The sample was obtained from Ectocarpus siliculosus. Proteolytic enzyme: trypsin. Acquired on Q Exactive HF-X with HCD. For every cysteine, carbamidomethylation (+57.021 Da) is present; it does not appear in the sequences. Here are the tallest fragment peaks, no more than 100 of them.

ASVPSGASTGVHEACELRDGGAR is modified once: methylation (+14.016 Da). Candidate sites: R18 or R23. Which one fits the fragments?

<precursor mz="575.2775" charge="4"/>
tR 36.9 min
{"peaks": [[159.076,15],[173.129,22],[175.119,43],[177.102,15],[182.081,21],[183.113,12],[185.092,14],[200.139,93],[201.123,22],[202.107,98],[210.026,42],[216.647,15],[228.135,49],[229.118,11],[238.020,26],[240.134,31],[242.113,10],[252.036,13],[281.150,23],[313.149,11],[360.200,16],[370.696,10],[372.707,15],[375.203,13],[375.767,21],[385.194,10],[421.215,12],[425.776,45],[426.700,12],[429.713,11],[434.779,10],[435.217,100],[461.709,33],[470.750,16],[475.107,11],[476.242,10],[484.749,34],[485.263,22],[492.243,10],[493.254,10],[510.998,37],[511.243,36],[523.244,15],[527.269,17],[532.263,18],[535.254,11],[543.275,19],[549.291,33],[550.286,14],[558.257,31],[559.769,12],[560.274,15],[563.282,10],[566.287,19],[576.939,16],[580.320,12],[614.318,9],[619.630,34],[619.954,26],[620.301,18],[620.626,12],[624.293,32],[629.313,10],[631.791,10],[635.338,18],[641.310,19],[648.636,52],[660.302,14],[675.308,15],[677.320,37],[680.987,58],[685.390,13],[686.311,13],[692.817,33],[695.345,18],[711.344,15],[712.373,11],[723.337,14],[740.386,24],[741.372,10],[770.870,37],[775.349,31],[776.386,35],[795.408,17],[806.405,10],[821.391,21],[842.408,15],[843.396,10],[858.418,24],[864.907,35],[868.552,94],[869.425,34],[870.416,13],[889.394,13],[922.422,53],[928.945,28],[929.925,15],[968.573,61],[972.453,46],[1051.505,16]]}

R18 carries the modification: ASVPSGASTGVHEACELR(+14.02)DGGAR. With the modification on R18 there is a fit to y1 at 175.119 and y4 at 360.200; with it on R23 there is not.

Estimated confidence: confident
Ion assignments: y1 = 175.119; y4 = 360.200; y10++ = 559.769; y11++ = 624.293; y12++ = 692.817; y14++ = 770.870; y15++ = 821.391; y16++ = 864.907; y16+++ = 576.939; y18++ = 928.945; y18+++ = 619.630; y19++ = 972.453; y19+++ = 648.636; y20+++ = 680.987; b2 = 159.076; b12 = 1051.505; b3-H2O = 240.134; int PSG = 242.113; int PSGA = 313.149; y10++ isotope = 560.274